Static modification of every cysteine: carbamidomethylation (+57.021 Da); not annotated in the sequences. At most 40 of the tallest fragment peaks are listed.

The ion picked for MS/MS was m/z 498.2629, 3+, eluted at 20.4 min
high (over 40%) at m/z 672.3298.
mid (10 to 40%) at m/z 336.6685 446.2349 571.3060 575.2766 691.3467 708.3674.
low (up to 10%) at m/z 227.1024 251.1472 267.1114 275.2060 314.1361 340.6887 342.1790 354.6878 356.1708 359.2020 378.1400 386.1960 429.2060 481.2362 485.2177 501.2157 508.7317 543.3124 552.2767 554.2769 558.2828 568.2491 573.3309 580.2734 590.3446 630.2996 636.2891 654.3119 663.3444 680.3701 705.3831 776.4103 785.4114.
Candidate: KALEEHIPESPSR
Estimated confidence: 0.99
Other contenders: n/a
Formula: C64H105N19O22; Theoretical neutral mass: 1491.7682 Da; Explained intensity: 72%; Cleavages seen: 6 of 12; Order taken from the database: K1-E5, P11-R13
Fragment matches: 227.1024 [internal PE], 314.1361 [internal PES], 336.6685 [y6++], 342.1790 [y3-NH3+], 354.6878 [b6++], 359.2020 [y3+], 429.2060 [y4-NH3+], 446.2349 [y4+], 543.3124 [a5+], 554.2769 [b5-NH3+], 571.3060 [b5+], 575.2766 [y5+], 654.3119 [y6-H2O+], 672.3298 [y6+], 680.3701 [a6+], 691.3467 [b6-NH3+], 708.3674 [b6+], 785.4114 [y7+]

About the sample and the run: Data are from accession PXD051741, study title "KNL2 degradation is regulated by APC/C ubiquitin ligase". Taxonomy: Arabidopsis thaliana. Recorded for this sample: extract: IgG bead affinity purification, in-gel tryptic digest. Proteolysis was carried out with trypsin. The spectra were recorded on maXis.